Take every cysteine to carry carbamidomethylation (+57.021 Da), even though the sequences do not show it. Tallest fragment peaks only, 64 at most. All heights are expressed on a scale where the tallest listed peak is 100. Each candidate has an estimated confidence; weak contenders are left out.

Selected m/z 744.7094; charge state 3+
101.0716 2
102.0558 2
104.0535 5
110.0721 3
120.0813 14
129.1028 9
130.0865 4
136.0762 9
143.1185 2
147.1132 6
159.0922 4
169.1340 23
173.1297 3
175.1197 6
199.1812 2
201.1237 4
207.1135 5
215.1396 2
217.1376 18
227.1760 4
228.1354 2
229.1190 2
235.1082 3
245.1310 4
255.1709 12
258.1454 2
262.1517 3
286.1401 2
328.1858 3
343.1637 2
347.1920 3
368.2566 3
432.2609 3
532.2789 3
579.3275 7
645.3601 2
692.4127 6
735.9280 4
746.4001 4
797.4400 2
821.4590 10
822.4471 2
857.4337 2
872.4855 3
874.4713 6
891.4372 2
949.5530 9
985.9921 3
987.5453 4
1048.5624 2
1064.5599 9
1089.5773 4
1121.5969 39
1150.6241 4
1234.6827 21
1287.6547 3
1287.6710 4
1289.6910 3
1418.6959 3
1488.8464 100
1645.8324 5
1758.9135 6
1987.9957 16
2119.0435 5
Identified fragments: {"a2": 217.1376, "y17": 1987.9957, "immonium Y": 136.0762, "y1-H2O": 129.1028, "y8": 874.4713, "y15": 1758.9135, "y1": 147.1132, "y18": 2119.0435, "y14": 1645.8324, "immonium M": 104.0535, "y7": 746.4001, "y11": 1287.6710, "b2": 245.1310, "y9": 987.5453, "y1-NH3": 130.0865, "y10": 1150.6241, "y5": 532.2789, "y12": 1418.6959, "immonium H": 110.0721, "y17-NH3++": 985.9921, "y3": 347.1920, "y2-H2O": 258.1454, "NDL internal": 343.1637, "immonium Q": 101.0716, "immonium E": 102.0558, "y6": 645.3601, "y8-NH3": 857.4337}
Proposed peptide: LMNDLNIMHYLQTINAAEK
Estimated confidence: 0.99
Lower-ranked matches: none
Modifications: none; Matched intensity: 29%; Bond coverage: 14 of 18; From protein: Uncharacterized protein (Tb07.30D13.320, Q57TY3); Residues: 110-128; Neutral mass: 2231.106 Da; Order not fixed by the main ion series: N3-D4, N6-I7, N15-A16, A17-E18

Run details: Sample from Trypanosoma brucei. Conditions of this sample: material: cells; time: bloodstream form. The protein sample was treated with trypsin for digestion. Measured on Q Exactive. The peak lists were processed by MaxQuant, which moves fragments of known charge to their 1+ m/z.